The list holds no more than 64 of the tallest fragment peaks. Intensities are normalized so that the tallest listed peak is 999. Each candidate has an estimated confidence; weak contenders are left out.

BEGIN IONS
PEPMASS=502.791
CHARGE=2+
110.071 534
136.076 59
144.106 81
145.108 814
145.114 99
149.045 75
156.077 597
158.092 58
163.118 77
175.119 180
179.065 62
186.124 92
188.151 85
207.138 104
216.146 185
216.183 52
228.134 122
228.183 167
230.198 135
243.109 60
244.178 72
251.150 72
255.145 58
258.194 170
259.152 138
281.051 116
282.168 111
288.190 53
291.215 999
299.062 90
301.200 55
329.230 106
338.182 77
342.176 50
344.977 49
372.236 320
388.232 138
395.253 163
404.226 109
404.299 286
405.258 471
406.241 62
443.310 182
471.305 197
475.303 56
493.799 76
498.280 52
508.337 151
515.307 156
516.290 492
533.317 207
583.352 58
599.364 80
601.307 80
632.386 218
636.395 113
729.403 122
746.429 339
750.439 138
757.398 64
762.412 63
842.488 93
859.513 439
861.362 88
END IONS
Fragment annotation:
y1 156.077
y2 255.145
b1 282.168
b2 395.253
b3 508.337
b4 636.395
b5 750.439
immonium H 110.071
cleaved tag 145.108
Sequence: (itraq4)-HLLQNVH (almost certain)
Modified residues: an iTRAQ 4-plex tag on the N-terminus; Matched intensity: 25%; Bond coverage: 6 of 6; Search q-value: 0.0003; Neutral mass: 1003.567 Da

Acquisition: Sample source (organism): Mus musculus. The sample: material: sperm; itraq mix: Cmtm4 knockout and wild type. The sample was digested using trypsin. Instrument | Q Exactive.